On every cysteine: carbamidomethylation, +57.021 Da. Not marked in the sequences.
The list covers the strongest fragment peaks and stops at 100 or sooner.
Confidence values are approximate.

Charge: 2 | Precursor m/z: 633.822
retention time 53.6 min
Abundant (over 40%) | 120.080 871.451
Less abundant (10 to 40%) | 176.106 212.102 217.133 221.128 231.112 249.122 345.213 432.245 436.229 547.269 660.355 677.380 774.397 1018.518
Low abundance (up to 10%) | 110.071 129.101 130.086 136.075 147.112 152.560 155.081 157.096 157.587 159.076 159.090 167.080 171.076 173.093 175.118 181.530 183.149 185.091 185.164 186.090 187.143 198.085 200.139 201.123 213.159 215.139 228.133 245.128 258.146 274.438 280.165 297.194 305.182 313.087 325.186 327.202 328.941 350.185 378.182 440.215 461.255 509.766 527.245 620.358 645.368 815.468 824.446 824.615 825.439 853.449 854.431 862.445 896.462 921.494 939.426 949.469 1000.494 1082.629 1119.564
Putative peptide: FTFPNIDSPTK
Posterior probability: 0.99
Lower-ranked matches: n/a
Modifications: none | Formula: C59H87N13O18 | Protein: Heme oxygenase 1 (Hmox1, P14901) | Residues: 167-177 | Protein's organism: Mus musculus | Order taken from the database: P9-T10
Ions assigned:
- 120.080: imm F
- 871.451: y8
- 231.112: b2-H2O
- 221.128: a2
- 432.245: y4
- 1018.518: y9
- 774.397: y7
- 345.213: y3
- 249.122: b2
- 212.102: PN internal
- 436.229: y8^2
- 547.269: y5
- 217.133: FP-CO internal
- 660.355: y6
- 147.112: y1
- 129.101: y1-H2O
- 440.215: PNID internal
- 527.245: PNIDS internal
- 228.133: NI internal
- 509.766: y9^2
- 378.182: b3-H2O
- 325.186: PNI internal
- 245.128: FP internal
- 157.096: SP-CO internal
- 1119.564: y10
- 854.431: y8-NH3
- 327.202: y3-H2O
- 200.139: NI-CO internal
- 130.086: y1-NH3
- 167.080: SP-H2O internal
- 185.091: SP internal

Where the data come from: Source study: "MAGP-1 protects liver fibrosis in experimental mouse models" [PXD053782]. The sample under study is from Mus musculus. The sample: material: liver extracellular matrix scaffold; genotype: wild type (Mfap2+/+ littermate); treatment: carbon tetrachloride (CCl4) injection; time: 8 weeks of CCl4; extract: decellularized insoluble matrix, in-solution digest. Proteolysis was carried out with trypsin. Tandem mass spectra were obtained on LTQ Orbitrap Elite by means of HCD fragmentation.